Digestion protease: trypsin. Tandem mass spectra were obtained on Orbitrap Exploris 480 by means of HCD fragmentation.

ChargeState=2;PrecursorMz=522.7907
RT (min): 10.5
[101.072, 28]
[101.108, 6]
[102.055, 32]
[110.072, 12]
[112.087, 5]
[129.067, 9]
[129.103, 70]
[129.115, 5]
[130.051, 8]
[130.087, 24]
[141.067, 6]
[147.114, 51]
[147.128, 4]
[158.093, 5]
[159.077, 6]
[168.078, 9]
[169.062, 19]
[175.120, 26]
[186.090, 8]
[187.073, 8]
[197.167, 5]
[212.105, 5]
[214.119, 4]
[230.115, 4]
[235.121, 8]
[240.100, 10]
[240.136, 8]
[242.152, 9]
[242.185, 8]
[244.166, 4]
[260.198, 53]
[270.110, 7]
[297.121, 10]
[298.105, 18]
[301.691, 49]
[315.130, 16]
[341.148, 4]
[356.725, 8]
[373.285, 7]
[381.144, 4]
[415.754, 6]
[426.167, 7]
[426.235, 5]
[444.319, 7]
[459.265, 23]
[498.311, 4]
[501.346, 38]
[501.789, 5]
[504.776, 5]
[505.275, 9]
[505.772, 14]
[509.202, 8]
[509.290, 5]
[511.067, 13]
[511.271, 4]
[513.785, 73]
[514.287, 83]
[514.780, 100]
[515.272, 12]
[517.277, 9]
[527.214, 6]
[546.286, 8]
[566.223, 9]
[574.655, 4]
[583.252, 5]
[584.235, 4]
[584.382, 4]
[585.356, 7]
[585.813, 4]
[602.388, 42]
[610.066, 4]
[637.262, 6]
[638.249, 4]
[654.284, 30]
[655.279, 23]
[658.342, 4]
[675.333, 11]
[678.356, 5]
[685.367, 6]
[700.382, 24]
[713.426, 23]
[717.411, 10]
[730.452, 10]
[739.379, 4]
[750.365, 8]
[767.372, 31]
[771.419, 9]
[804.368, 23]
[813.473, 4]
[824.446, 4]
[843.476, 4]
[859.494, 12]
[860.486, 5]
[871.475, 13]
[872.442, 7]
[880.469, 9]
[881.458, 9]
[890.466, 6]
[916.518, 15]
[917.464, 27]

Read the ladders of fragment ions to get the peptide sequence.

The precursor at m/z 522.7907 with charge 2+ has a neutral mass of 1043.567 Da.

Reading from the C-terminal end, the y series starts at water plus a proton (19.018):
y1 147.114: +128.096 = K
y2 260.198: +113.084 = L/I
y3 373.285: +113.087 = L/I
y4 444.319: +71.034 = A
y5 501.346: +57.027 = G
y6 602.388: +101.042 = T
y7 730.452: +128.064 = Q
y8 859.494: +129.042 = E
y9 916.518: +57.024 = G
How far from the last y ion to MH+? 128.06 = Q

Start at 1.007 (a proton) and follow the b series from the N-terminus:
b2 186.090: +185.083 = a gap consistent with A + N, or G + Q
b3 315.130: +129.040 = E

The peptide that matches is QGEQTGAILK, with a calculated mass of 1043.561 Da. Caveat: nothing in these steps tells L from I.

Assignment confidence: 99%
Labelled peaks: 147.114 (y1 +K), 260.198 (y2 +L), 373.285 (y3 +I), 444.319 (y4 +A), 501.346 (y5 +G), 602.388 (y6 +T), 301.691 (y6++), 730.452 (y7 +Q), 859.494 (y8 +E), 916.518 (y9 +G), 186.090 (b2 +QG), 315.130 (b3 +E), 129.103 (y1-H2O), 130.087 (y1-NH3), 584.382 (y6-H2O), 585.356 (y6-NH3), 713.426 (y7-NH3), 356.725 (y7-H2O++), 168.078 (b2-H2O), 169.062 (b2-NH3), 297.121 (b3-H2O), 298.105 (b3-NH3), 426.167 (b4-NH3), 527.214 (b5-NH3), 583.252 (b6-H2O), 584.235 (b6-NH3), 654.284 (b7-H2O), 655.279 (b7-NH3), 767.372 (b8-H2O), 880.469 (b9-H2O), 881.458 (b9-NH3), 101.072 (a1), 158.093 (a2), 513.785 (p-H2O++), 514.287 (p-NH3++), 129.067 (internal GA), 141.067 (internal TG-H2O), 159.077 (internal TG), 187.073 (internal GE), 212.105 (internal QT-H2O), 230.115 (internal QT), 242.152 (internal GAI), 101.108 (imm(K)), 102.055 (imm(E))